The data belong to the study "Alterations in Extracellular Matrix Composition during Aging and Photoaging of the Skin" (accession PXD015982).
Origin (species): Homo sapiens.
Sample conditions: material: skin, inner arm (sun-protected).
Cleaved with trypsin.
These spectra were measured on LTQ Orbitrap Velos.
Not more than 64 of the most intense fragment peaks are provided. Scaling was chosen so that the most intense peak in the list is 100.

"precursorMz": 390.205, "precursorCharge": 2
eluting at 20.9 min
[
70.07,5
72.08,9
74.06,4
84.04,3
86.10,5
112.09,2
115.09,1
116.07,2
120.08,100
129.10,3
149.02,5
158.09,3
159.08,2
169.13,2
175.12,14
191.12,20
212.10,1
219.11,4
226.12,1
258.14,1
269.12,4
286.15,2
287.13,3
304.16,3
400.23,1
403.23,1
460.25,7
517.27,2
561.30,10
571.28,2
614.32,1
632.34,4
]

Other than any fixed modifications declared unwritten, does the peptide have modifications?
No, nothing to report.

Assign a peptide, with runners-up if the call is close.
FATGVER
Confidence: 0.99

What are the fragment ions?
175.12 (y1); 304.16 (y2); 403.23 (y3); 460.25 (y4); 561.30 (y5); 632.34 (y6); 219.11 (b2); 158.09 (y1-NH3); 286.15 (y2-H2O); 287.13 (y2-NH3); 614.32 (y6-H2O); 191.12 (a2); 159.08 (int TG); 258.14 (int TGV); 72.08 (V immonium); 74.06 (T immonium); 84.04 (E-H2O immonium); 112.09 (R-NH3 immonium); 120.08 (F immonium)

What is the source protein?
Isoform 2C2A of Collagen alpha-2(VI) chain (COL6A2, P12110-2), residues 883 to 889.